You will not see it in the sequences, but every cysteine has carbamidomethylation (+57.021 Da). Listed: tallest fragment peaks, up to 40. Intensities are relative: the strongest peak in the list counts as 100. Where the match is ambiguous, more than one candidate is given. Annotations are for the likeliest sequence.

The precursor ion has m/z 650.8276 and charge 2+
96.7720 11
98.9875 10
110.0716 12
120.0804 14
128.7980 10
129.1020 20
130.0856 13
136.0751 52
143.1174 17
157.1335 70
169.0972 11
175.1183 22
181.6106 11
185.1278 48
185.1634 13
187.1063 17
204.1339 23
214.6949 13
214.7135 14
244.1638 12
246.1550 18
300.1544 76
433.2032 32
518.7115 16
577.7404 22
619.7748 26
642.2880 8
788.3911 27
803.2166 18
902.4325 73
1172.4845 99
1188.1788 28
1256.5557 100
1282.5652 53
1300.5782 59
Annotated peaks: 204.1339 (y2), 433.2032 (y4), 788.3911 (y7), 902.4325 (y8), 185.1278 (b2), 300.1544 (b3), 129.1020 (y1-H2O), 130.0856 (y1-NH3), 187.1063 (y2-NH3), 157.1335 (a2)
Proposed sequence: LADVNNQLNDGK - 99%
Modified residues: none | Mass error: -1.0 ppm | Share of listed intensity explained: 37% | Bond coverage: 6 of 11 | Neutral mass: 1299.641 Da | Stretches of unproven order: L1-A2, N6-L8, N9-D10, G11-K12

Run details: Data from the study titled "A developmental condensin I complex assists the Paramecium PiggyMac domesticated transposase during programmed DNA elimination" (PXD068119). The biological source of the sample is Paramecium tetraurelia. Enzyme used for proteolysis: trypsin. Measured on timsTOF Pro 2.